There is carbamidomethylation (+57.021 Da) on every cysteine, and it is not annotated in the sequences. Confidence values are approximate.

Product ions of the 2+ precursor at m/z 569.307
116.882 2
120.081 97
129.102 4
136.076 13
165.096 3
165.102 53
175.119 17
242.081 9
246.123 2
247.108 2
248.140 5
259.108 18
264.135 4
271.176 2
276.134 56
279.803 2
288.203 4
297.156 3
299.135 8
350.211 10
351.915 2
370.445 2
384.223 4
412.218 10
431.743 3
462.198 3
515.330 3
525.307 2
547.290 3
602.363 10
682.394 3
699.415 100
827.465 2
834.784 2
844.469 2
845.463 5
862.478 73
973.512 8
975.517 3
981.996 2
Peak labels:
y1 +R	175.119
y2 +I	288.203
y4 +NI	515.330
y5 +S	602.363
y6 +P	699.415
y6^2	350.211
y7 +Y	862.478
y7^2	431.743
b2 +FQ	276.134
y2-NH3	271.176
y6-NH3	682.394
y7-H2O	844.469
y8-NH3	973.512
b2-NH3	259.108
a2	248.140
internal PSN	299.135
internal PSNI	412.218
internal YPSN	462.198
internal PSNII	525.307
imm(F)	120.081
imm(Y)	136.076
Assignment: FQYPSNIIR (very strong, 99%)
Modifications: none | Chemical formula: C53H80N14O14 | Monoisotopic mass: 1136.5978 Da | Matched intensity: 80% | Measured neutral mass: 1136.599 Da | Order not shown by the fragments: F1-Q2, N6-I7

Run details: The enzyme used for digestion was trypsin. Source instrument: Q Exactive.